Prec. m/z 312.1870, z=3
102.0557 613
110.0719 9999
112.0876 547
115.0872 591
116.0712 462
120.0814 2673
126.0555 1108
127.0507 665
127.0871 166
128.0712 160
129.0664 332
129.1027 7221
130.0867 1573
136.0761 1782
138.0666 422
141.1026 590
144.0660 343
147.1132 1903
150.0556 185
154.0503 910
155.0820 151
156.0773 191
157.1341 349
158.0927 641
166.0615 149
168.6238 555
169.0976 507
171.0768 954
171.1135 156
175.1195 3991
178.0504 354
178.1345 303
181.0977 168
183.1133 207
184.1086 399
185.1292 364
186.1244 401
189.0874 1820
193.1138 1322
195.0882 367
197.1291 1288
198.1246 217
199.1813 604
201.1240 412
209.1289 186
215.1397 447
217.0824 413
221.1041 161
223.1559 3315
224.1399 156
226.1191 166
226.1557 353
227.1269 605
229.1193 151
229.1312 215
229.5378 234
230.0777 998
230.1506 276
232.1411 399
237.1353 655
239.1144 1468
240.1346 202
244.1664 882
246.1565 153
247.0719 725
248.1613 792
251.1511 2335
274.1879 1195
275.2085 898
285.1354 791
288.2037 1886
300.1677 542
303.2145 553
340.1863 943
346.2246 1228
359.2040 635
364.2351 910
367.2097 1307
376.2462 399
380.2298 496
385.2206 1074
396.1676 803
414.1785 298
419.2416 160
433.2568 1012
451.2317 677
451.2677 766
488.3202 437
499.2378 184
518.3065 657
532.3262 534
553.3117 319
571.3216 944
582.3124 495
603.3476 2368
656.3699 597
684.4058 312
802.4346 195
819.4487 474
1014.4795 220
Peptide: HIISVHTK
Confidence in the match: 0.50
Other possibilities: HILSVHTK (prob. 0.50)
I/L variants: identical fragment masses.
Precursor neutral mass: 933.539 Da
Annotation (first sequence): 110.07 = immonium H, 116.07 = y2-NH3(2+), 129.10 = y1-H2O, 130.09 = y1-NH3, 147.11 = y1, 184.11 = y3-H2O(2+), 193.11 = y3(2+), 223.16 = a2, 230.15 = y2-H2O, 248.16 = y2, 251.15 = b2, 346.22 = b3-H2O, 364.24 = b3, 367.21 = y3-H2O, 385.22 = y3, 433.26 = b4-H2O, 451.27 = b4, 532.33 = b5-H2O, 553.31 = y5-H2O, 571.32 = y5, 684.41 = y6

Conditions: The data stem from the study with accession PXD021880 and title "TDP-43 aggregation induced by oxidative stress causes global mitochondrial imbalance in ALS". This sample is of Mus musculus origin. Protease: trypsin. Note that the instrument was Q Exactive HF. Note that fragments of known charge are reported as if singly charged.